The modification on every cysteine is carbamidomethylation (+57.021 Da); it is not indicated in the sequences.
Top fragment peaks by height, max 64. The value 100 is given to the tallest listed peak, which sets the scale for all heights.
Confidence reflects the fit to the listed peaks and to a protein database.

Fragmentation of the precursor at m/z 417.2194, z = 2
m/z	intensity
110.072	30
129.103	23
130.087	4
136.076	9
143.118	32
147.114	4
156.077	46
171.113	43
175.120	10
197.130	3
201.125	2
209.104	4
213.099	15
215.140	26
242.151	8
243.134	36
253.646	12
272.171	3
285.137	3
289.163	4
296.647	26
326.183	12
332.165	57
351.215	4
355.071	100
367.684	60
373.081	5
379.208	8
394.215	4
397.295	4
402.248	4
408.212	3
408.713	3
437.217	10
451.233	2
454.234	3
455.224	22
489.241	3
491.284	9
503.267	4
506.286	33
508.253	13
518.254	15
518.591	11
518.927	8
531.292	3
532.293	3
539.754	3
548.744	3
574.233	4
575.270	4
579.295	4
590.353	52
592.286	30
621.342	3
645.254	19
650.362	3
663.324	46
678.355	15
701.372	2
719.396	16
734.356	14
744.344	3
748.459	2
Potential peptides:
#1 VAAHELGH (confidence 70%)
#2 VAAHEIGH (confidence 25%)
Observed mass: 832.424 Da
Peak assignments (first sequence): 110.072 = imm H, 143.118 = a2, 156.077 = y1, 171.113 = b2, 209.104 = internal-AH, 213.099 = y2, 215.140 = internal-EL-CO, 242.151 = b3, 243.134 = internal-EL, 296.647 = y5++, 326.183 = y3, 332.165 = y6++, 351.215 = a4, 367.684 = y7++, 379.208 = b4, 408.212 = parent-H2O++, 437.217 = y4-H2O, 451.233 = internal-AHEL, 455.224 = y4, 508.253 = b5, 592.286 = y5, 621.342 = b6, 650.362 = a7, 663.324 = y6, 678.355 = b7, 734.356 = y7

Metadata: In terms of species, the sample is from Homo sapiens. Fragmented by HCD.